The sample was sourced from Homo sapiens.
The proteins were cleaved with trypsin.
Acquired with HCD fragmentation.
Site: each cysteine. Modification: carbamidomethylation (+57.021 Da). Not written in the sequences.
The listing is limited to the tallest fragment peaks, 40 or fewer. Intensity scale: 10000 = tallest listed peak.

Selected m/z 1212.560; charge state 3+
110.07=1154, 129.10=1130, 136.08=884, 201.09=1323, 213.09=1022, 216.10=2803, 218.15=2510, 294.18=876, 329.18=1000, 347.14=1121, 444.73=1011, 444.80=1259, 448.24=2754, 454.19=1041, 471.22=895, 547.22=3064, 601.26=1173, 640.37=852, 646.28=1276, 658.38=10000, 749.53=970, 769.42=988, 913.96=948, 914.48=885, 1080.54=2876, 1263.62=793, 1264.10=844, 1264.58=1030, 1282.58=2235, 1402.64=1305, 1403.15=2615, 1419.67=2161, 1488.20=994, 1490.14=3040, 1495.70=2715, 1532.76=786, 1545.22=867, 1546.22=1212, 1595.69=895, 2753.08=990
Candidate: AETNMVWYDWMRPSHAQLHSDYMQPLTEAK (very likely)
Monoisotopic mass: 3634.6432 Da; Cleavages seen: 12 of 29; Taxon: Homo sapiens; Measured neutral mass: 3634.658 Da; Stretches of unproven order: A1-E2, T3-M5, Y8-D9, W10-Q17, S20-D21, Y22-Q24, P25-L26, T27-E28, A29-K30
Peak assignments:
658.38,y6
547.22,b5
1080.54,y9
216.10,int(TN)
448.24,y4
1495.70,y24^2
1403.15,y23^2 M+1
218.15,y2
1282.58,y11
1419.67,y12
201.09,b2
1402.64,y23^2
646.28,b6
110.07,immonium H
129.10,y1-18
347.14,int(TNM)
1264.58,y11-18
329.18,y3-18
769.42,y7-17
136.08,immonium Y
1545.22,y25^2
640.37,y6-18
1263.62,y21^2
1532.76,y13